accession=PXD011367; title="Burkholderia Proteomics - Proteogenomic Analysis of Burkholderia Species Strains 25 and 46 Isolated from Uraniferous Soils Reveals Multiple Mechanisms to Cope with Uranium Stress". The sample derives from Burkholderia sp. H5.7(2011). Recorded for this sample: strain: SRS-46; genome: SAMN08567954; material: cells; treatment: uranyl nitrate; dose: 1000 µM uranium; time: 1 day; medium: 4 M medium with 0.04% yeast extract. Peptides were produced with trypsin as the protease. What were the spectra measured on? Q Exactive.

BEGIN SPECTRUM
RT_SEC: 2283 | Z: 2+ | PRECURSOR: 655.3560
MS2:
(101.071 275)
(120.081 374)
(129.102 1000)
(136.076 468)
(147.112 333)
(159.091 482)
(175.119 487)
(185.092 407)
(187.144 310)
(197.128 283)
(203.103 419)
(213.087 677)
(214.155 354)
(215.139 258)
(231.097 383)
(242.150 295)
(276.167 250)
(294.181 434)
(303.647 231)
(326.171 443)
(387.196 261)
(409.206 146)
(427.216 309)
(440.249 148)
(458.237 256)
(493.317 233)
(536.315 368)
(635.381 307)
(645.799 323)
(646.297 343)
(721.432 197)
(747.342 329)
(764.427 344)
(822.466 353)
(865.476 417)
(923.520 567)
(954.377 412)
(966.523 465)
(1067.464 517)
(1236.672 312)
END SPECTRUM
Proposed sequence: ETLTTEVAK[Carbamyl]FK (prob. 90%)
Molecular formula: C58H96N14O20 | Precursor mass error: +3.8 ppm | Share of listed intensity explained: 42% | Bonds covered: 8 of 10 | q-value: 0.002 | Precursor neutral mass: 1308.697 Da | Residues whose order the peaks leave open: E1-T2, A8-K9
Peaks accounted for:
147.11	y1
294.18	y2
536.32	y4
635.38	y5
764.43	y6
865.48	y7
966.52	y8
231.10	b2
129.10	y1-H2O
213.09	b2-H2O
326.17	b3-H2O
427.22	b4-H2O
203.10	a2
120.08	imm(F)